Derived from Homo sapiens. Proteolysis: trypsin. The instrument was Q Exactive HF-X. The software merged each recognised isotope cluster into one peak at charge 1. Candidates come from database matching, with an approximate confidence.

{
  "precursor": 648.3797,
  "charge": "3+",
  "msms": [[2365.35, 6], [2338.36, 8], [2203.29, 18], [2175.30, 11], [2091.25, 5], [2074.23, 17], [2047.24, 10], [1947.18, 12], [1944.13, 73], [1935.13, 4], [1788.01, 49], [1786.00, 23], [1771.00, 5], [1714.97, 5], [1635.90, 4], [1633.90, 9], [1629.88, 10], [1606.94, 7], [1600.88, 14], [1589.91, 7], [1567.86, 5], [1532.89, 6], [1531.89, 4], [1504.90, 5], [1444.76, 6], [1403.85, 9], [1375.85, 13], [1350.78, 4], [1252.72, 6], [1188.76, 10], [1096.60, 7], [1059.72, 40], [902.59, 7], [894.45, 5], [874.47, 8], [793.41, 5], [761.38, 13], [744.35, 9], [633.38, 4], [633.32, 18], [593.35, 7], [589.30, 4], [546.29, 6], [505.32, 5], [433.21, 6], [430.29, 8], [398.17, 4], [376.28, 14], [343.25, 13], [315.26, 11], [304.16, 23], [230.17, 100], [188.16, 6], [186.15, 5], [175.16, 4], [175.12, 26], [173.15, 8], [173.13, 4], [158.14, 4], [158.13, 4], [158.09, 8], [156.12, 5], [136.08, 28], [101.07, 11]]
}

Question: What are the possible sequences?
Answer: {"[TMT6plex]-LSYVK[TMT6plex]TC[Carbamidomethyl]QEK[TMT6plex]": "99%"}

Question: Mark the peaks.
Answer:
- 230.17: whole tag
- 136.08: Y immonium
- 1600.88: y9
- 376.28: y1
- 343.25: b1
- 315.26: a1
- 101.07: Q immonium
- 430.29: b2
- 593.35: b3
- 505.32: y2
- 793.41: y4
- 1567.86: b9
- 894.45: y5
- 1350.78: y7
- 633.38: y3

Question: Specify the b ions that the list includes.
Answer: b1, b2, b3 and b9.

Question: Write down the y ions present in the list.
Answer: y1, y2, y3, y4, y5, y7 and y9.